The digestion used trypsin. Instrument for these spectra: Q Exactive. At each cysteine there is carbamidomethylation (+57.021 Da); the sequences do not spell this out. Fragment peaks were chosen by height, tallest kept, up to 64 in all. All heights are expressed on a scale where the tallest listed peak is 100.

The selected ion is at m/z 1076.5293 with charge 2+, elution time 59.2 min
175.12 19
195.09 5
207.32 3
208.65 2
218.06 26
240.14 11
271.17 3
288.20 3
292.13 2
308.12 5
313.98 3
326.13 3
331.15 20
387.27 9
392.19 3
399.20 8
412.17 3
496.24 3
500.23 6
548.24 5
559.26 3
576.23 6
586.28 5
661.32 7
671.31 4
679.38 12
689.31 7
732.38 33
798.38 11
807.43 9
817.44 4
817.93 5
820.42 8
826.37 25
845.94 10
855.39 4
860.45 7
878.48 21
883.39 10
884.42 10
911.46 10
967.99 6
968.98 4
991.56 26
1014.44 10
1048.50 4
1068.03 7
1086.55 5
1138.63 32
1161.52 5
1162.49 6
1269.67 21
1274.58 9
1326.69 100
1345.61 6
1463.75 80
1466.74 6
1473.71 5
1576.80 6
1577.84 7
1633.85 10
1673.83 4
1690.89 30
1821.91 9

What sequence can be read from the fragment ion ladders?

A precursor at m/z 1076.5293 with charge 2+ means a neutral mass of 2151.044 Da.

y series, reading in from the C-terminus, initial value water plus a proton (19.018):
y1 175.12: +156.10 = R
y2 288.20: +113.08 = L/I
y3 387.27: +99.07 = V
y5 679.38: +292.11 = a gap consistent with E + Y
y6 807.43: +128.05 = Q
y7 878.48: +71.05 = A
y8 991.56: +113.08 = L/I
y9 1138.63: +147.07 = F
y10 1269.67: +131.04 = M
y11 1326.69: +57.02 = G
y12 1463.75: +137.06 = H
y14 1633.85: +170.10 = a gap consistent with A + V, or G + L/I
y15 1690.89: +57.04 = G
y16 1821.91: +131.02 = M
Mass difference, last y ion to MH+: 330.14 = residues left unassigned

b ladder as read from the N-terminus, with a proton (1.007) as the base:
b2 218.06: +217.05 = a gap consistent with C(+57.02) + G
b3 331.15: +113.09 = L/I
b? 576.23: +245.08 = a gap consistent with M + N
b? 689.31: +113.08 = L/I
b? 826.37: +137.06 = H
b? 883.39: +57.02 = G
b? 1014.44: +131.05 = M
b? 1161.52: +147.08 = F

Between the cleavages of b 576.23 and y 1633.85, by the precursor mass: 57.02 = G

Sequence with mass gaps: <gap 217.05>LMGGLHGMFLAQ<gap 292.11>VLR. Any L could be I.

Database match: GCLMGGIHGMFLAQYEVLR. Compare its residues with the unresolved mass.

217.05 Da is GC[Carbamidomethyl], whose residues add up to 217.052.
292.11 Da is YE, whose residues add up to 292.106.
Total: 2151.043 Da calculated, 2151.044 Da from the precursor.

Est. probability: 99%
Labelled peaks: 175.12 y1, 288.20 y2, 387.27 y3, 679.38 y5, 807.43 y6, 878.48 y7, 991.56 y8, 1138.63 y9, 1269.67 y10, 1326.69 y11, 1463.75 y12, 732.38 y12^2, 1633.85 y14, 817.44 y14^2, 1690.89 y15, 845.94 y15^2, 1821.91 y16, 911.46 y16^2, 967.99 y17^2, 218.06 b2, 331.15 b3, 576.23 b6, 689.31 b7, 826.37 b8, 883.39 b9, 1014.44 b10, 1161.52 b11, 1274.58 b12, 1345.61 b13, 271.17 y2-NH3, 860.45 y7-H2O, 1673.83 y15-NH3, 671.31 b7-H2O, 548.24 a6, 661.32 a7, 798.38 a8, 855.39 a9, 1068.03 precursor-NH3^2, 195.09 int. HG, 326.13 int. HGM, 392.19 int. YEV